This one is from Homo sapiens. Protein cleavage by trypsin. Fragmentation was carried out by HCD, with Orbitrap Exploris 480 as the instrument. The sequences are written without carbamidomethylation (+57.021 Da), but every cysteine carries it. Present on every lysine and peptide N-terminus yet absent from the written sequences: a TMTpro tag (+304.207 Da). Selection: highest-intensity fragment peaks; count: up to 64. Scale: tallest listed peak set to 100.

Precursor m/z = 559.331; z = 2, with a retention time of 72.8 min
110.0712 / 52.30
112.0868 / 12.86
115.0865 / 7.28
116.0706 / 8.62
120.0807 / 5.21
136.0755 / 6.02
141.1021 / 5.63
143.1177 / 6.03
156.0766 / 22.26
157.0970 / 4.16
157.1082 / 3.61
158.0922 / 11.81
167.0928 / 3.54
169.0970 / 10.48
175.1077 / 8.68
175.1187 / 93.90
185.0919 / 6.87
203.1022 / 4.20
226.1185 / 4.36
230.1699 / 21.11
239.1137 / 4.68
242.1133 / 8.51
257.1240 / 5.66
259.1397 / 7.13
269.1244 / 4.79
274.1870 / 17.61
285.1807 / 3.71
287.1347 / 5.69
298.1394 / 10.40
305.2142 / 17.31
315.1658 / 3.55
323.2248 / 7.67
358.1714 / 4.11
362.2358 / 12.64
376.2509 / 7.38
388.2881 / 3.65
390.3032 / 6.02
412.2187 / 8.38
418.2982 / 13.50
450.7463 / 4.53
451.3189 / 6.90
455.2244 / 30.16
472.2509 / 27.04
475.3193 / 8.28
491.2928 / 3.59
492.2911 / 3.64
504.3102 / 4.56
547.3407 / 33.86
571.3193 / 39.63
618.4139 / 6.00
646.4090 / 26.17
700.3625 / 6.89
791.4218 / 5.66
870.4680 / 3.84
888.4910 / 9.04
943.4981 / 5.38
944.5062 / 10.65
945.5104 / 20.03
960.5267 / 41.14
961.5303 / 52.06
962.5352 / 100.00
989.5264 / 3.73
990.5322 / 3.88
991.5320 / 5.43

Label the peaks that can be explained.
175.1187  y(1) +R
472.2509  y(4) +PAE
571.3193  y(5) +V
700.3625  y(6) +E
418.2982  b(1) +L
547.3407  b(2) +E
646.4090  b(3) +V
157.1082  y(1)-18
158.0922  y(1)-17
287.1347  y(2)-17
358.1714  y(3)-17
455.2244  y(4)-17
390.3032  a(1)
618.4139  a(3)
298.1394  int PAE
112.0868  immonium R-17
305.2142  cleaved tag

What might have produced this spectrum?
LEVPAER (confidence 0.90)

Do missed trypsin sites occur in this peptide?
Count: 0.

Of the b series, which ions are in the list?
b1, b2 and b3.

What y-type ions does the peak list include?
y1, y4, y5 and y6.